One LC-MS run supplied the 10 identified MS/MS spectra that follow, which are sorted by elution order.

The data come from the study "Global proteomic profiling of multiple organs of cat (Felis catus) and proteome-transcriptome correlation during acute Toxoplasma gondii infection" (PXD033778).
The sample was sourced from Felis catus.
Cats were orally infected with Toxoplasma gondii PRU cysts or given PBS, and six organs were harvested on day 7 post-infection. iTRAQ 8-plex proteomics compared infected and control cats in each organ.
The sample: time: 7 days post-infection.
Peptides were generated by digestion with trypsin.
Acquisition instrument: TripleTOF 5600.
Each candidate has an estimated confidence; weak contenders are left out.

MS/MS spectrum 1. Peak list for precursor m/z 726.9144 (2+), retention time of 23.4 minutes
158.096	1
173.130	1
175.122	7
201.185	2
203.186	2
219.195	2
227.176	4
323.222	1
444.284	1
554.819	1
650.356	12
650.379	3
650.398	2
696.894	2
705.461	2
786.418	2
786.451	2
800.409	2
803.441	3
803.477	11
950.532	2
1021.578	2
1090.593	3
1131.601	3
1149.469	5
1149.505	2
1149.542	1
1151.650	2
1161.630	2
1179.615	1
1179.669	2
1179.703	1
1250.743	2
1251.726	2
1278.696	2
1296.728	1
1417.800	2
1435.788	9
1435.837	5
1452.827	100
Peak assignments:
parent: 1452.827
y_6: 650.356
b_4: 803.477
y_1: 175.122
b_7-H2O: 1090.593
b_5: 950.532
b_9: 1278.696
b_8-H2O: 1161.630
b_6: 1021.578
b_4-NH3: 786.451
Leading candidate: (itraq8)-RLNDFASAVR (confidence 90%)
Modifications: an iTRAQ 8-plex tag on the N-terminus
Protein: Cytochrome c oxidase subunit 5A, mitochondrial (COX5A, A0ABI7ZZQ5)
Protein positions: 100-109
Observed mass: 1451.814 Da
Order not shown by the fragments: R1-D4, S7-V9

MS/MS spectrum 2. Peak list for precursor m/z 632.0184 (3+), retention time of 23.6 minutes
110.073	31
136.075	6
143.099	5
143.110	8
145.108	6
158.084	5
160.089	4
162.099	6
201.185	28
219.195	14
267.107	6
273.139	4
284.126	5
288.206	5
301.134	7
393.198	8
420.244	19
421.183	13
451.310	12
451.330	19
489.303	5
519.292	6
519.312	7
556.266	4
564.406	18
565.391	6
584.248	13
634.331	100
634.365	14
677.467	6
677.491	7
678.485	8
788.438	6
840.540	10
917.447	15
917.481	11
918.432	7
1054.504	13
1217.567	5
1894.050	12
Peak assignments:
b_3: 634.331
immonium H: 110.073
b_1: 420.244
y_2: 564.406
b_6: 917.447
b_7: 1054.504
PGEH internal: 421.183
y_1: 451.310
parent: 1894.050
y_4: 840.540
y_3: 677.491
b_2: 519.312
immonium Y: 136.075
EH internal: 267.107
b_8: 1217.567
y_5++: 489.303
Leading candidate: (itraq8)-DVDPGEHYILK(itraq8) (confidence 99%)
Modifications: an iTRAQ 8-plex tag on the N-terminus and an iTRAQ 8-plex tag on K11
Protein: Arginase (ARG1, A0ABI7X9N5)
Protein positions: 188-198
Observed mass: 1893.033 Da
Order not shown by the fragments: P4-E6

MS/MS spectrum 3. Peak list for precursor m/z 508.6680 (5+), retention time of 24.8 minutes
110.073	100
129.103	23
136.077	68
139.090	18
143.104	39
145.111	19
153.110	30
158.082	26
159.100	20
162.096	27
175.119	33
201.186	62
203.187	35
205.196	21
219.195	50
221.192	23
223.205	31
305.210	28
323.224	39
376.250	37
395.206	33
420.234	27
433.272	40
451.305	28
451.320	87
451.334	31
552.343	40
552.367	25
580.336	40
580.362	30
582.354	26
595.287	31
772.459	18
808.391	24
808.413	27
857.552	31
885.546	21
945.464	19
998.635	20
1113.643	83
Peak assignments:
immonium H: 110.073
b_7: 1113.643
immonium Y: 136.077
y_3: 395.206
y_1: 175.119
y_5: 595.287
a_5: 857.552
tag ion: 305.210
b_1: 420.234
y_7: 808.391
b_5: 885.546
b_6: 998.635
y_8: 945.464
b_4: 772.459
Leading candidate: (itraq8)-DRPVILDPADPTHNVAEGYR (confidence 99%)
Modifications: an iTRAQ 8-plex tag on the N-terminus
Protein: Ubiquitin-like domain-containing protein (OASL, A0ABI7YZC6)
Protein positions: 299-318
Observed mass: 2538.304 Da
Order not shown by the fragments: R2-V4, P8-T12, N14-V15, A16-E17, G18-Y19

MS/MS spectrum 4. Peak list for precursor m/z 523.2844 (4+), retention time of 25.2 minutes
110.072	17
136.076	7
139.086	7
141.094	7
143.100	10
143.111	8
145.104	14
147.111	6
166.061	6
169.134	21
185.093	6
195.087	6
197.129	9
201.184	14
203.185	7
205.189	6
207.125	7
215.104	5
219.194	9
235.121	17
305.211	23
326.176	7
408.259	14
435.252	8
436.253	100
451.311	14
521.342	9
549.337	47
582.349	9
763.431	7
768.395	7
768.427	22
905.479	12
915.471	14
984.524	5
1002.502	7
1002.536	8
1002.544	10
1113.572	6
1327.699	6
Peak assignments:
b_1: 436.253
b_2: 549.337
tag ion: 305.211
y_4: 768.427
PV-CO internal: 169.134
PH internal: 235.121
immonium H: 110.072
a_1: 408.259
y_5: 905.479
PV internal: 197.129
a_2: 521.342
y_6: 1002.536
b_4: 763.431
PH-CO internal: 207.125
y_7-H2O: 1113.572
HG internal: 195.087
y_9: 1327.699
y_6-H2O: 984.524
VD internal: 215.104
Leading candidate: (itraq8)-MIVDPVEPHGEMK(itraq8) (confidence 99%)
Modifications: an iTRAQ 8-plex tag on the N-terminus and an iTRAQ 8-plex tag on K13
Protein: Tripartite motif containing 28 (TRIM28, A0ABI8AP92)
Protein positions: 376-388
Observed mass: 2089.108 Da
Order not shown by the fragments: V3-D4, P5-E7, G10-K13

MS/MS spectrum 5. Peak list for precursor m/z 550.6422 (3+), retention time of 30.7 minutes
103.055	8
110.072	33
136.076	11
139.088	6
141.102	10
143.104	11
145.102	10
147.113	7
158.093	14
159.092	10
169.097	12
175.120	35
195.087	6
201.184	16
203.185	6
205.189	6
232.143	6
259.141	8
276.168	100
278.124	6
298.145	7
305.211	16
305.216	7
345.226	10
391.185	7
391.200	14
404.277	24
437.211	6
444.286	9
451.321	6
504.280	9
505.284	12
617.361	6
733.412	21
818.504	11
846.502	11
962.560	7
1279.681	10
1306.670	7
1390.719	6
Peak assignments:
y_1: 175.120
tag ion: 305.211
y_1-NH3: 158.093
y_3: 345.226
immonium W: 159.092
b_5: 962.560
Leading candidate: (itraq8)-RFWPAIDDGLR (confidence 90%)
Modifications: an iTRAQ 8-plex tag on the N-terminus
Protein: 5'-3' exonuclease PLD3 (PLD3, A0ABI8AN87)
Protein positions: 577-587
Observed mass: 1648.905 Da
Order not shown by the fragments: R1-A5, I6-D8, G9-L10
Probably co-isolated: (itraq8)-VSGQGLHEGHTFEPAEFIIDTR [z=5] - y_2 276.168, y_4 504.280, y_5 617.361, b_5 733.412, b_6 846.502

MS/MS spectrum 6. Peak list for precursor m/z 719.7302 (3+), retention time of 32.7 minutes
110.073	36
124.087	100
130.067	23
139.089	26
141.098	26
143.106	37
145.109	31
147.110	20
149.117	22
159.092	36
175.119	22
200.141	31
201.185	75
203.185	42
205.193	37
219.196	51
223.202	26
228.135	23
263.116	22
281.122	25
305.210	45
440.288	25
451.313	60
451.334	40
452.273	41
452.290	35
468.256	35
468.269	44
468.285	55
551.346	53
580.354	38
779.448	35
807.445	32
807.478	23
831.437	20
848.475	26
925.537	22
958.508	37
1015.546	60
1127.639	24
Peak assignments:
y_1: 451.313
b_2: 551.346
tag ion: 305.210
b_1: 452.273
y_2: 580.354
immonium H: 110.073
b_4: 779.448
b_5-H2O: 848.475
y_5: 831.437
Leading candidate: (itraq8)-FVLDSAFLEGGHEK(itraq8) (confidence 90%)
Modifications: an iTRAQ 8-plex tag on the N-terminus and an iTRAQ 8-plex tag on K14
Protein: PrdX deacylase domain-containing protein 1 (LOC101093429, A0ABI7VQW6)
Protein positions: 120-133
Observed mass: 2156.169 Da
Order not shown by the fragments: L3-D4, S5-E9, G10-H12

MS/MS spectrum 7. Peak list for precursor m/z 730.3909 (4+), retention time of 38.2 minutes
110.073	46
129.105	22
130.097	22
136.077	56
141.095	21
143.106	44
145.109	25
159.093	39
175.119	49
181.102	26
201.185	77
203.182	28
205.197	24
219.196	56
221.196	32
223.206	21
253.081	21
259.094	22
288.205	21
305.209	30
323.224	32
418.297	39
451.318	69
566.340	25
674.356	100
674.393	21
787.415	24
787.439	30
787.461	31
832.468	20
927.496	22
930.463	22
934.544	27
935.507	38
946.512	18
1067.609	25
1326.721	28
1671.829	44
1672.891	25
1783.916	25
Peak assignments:
y_6: 674.356
y_1: 175.119
b_9: 1671.829
tag ion: 305.209
y_7: 787.439
b_6: 1326.721
b_11-H2O++: 927.496
y_2: 288.205
Leading candidate: (itraq8)-K(itraq8)SQDQMTEDLSLFLGNNTIR (confidence 90%)
Modifications: an iTRAQ 8-plex tag on the N-terminus and an iTRAQ 8-plex tag on K1
Observed mass: 2917.534 Da
Order not shown by the fragments: K1-M6, T7-D9, L10-F13, G15-T18

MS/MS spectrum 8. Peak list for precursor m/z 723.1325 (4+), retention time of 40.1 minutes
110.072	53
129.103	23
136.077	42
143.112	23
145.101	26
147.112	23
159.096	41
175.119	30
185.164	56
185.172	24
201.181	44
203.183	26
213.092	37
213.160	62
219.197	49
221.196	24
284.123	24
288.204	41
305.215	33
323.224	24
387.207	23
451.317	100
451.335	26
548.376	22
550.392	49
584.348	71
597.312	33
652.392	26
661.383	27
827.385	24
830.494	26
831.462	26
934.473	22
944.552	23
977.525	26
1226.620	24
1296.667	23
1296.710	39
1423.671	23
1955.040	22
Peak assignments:
y_1: 451.317
b_3: 584.348
immonium H: 110.072
y_2: 550.392
tag ion: 305.215
b_8++: 597.312
b_5: 830.494
PDA internal: 284.123
Leading candidate: (itraq8)-AAHVFFTDSC(cam)PDALFNELVK(itraq8) (confidence 90%)
Modifications: an iTRAQ 8-plex tag on the N-terminus, carbamidomethylation on C10 and an iTRAQ 8-plex tag on K20
Protein: Syntaxin binding protein 1 (STXBP1, A0ABI8ALC4)
Protein positions: 101-120
Observed mass: 2888.501 Da
Order not shown by the fragments: A1-H3, V4-F5, F6-D8, S9-L18

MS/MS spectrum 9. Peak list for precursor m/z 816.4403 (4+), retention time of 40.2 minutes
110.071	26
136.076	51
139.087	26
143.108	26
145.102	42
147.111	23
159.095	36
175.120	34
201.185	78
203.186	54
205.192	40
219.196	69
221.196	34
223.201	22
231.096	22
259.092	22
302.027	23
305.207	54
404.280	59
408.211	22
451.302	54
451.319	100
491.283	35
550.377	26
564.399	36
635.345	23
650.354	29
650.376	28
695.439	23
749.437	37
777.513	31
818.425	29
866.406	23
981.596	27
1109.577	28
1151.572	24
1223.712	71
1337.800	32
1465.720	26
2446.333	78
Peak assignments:
y_1: 451.319
b_1: 404.280
y_2: 564.399
b_3: 650.354
b_8: 1151.572
y_3: 695.439
Leading candidate: (itraq8)-VMDVTGDEEEEIK(itraq8)QEINMLK(itraq8) (confidence 90%)
Modifications: an iTRAQ 8-plex tag on the N-terminus, an iTRAQ 8-plex tag on K13 and an iTRAQ 8-plex tag on K20
Protein: non-specific serine/threonine protein kinase (TNIK, A0ABI7WRW4)
Protein positions: 55-74
Observed mass: 3261.732 Da
Order not shown by the fragments: M2-D3, V4-E8, E9-N17

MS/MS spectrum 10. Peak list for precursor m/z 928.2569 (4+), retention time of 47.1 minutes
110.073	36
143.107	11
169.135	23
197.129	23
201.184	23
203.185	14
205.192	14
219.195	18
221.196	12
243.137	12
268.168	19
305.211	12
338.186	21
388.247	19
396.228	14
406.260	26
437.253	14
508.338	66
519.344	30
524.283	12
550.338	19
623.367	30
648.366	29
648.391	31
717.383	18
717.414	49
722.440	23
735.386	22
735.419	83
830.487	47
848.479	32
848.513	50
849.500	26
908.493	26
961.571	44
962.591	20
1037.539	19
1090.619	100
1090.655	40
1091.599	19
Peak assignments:
b_7: 1090.619
b_4: 735.419
y_2: 508.338
b_5: 848.513
b_4-H2O: 717.414
b_5-H2O: 830.487
b_6: 961.571
immonium H: 110.073
b_3: 648.391
y_3: 623.367
b_2: 519.344
y_6: 908.493
b_1: 406.260
PV internal: 197.129
PV-CO internal: 169.135
y_4: 722.440
PVA internal: 268.168
y_7: 1037.539
SHLV internal: 437.253
PVAQQ internal: 524.283
tag ion: 305.211
Leading candidate: (itraq8)-TIESILEPVAQQISHLVIMHEEGEVDGK(itraq8) (confidence 90%)
Modifications: an iTRAQ 8-plex tag on the N-terminus and an iTRAQ 8-plex tag on K28
Protein: Vinculin (A0ABI7ZZK2)
Protein positions: 8-35
Observed mass: 3708.998 Da
Order not shown by the fragments: P8-E21, G23-E24, G27-K28